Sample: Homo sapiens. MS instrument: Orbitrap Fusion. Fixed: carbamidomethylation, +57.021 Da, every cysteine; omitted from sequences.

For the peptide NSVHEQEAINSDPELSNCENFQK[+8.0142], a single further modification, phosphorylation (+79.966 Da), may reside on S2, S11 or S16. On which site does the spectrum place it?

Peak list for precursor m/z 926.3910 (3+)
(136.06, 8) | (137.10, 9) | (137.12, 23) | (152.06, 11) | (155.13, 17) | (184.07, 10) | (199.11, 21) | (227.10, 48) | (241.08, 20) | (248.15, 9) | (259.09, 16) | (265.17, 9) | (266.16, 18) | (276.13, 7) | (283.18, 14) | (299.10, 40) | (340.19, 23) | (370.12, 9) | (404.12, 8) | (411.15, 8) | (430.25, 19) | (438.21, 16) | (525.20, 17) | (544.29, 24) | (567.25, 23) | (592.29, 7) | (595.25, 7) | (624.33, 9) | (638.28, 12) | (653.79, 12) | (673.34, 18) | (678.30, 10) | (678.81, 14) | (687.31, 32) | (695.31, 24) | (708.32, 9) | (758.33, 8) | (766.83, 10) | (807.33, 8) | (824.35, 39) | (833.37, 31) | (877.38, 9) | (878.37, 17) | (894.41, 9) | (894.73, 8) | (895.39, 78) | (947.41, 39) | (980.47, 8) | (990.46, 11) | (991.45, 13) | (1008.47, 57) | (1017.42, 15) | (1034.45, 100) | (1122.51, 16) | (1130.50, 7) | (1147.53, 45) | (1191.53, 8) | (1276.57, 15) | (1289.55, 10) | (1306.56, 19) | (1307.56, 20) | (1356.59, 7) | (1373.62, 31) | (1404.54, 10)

Localization to S11 is in line with y11++ at 687.31, y8 at 1034.45 and y9 at 1147.53; localization to S16 is not. The ion evidence from b7 at 824.35, b8 at 895.39 and b9 at 1008.47 matches a modified S11 and not a modification on S2. The site turns out to be S11: NSVHEQEAINS[+79.9663]DPELSNCENFQK[+8.0142].

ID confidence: 99%
Interpreted peaks: 155.13 (y1), 283.18 (y2), 430.25 (y3), 544.29 (y4), 673.34 (y5), 833.37 (y6), 947.41 (y7), 1034.45 (y8), 1147.53 (y9), 1276.57 (y10), 1373.62 (y11), 687.31 (y11++), 438.21 (b4), 567.25 (b5), 695.31 (b6), 824.35 (b7), 895.39 (b8), 1008.47 (b9), 1122.51 (b10), 1404.54 (b12), 137.12 (y1-H2O), 265.17 (y2-H2O), 266.16 (y2-NH3), 1017.42 (y8-NH3), 1130.50 (y9-NH3), 1356.59 (y11-NH3), 678.81 (y11-NH3++), 184.07 (b2-H2O), 877.38 (b8-H2O), 878.37 (b8-NH3), 990.46 (b9-H2O), 991.45 (b9-NH3), 1191.53 (b11-H3PO4), 1306.56 (b12-H3PO4), 653.79 (b12-H3PO4++), 766.83 (b14-H3PO4++), 980.47 (a9), 199.11 (int PE-CO), 227.10 (int PE), 276.13 (int FQ), 340.19 (int PEL), 404.12 (int NCE), 1307.56 (b12-H3PO4 13C)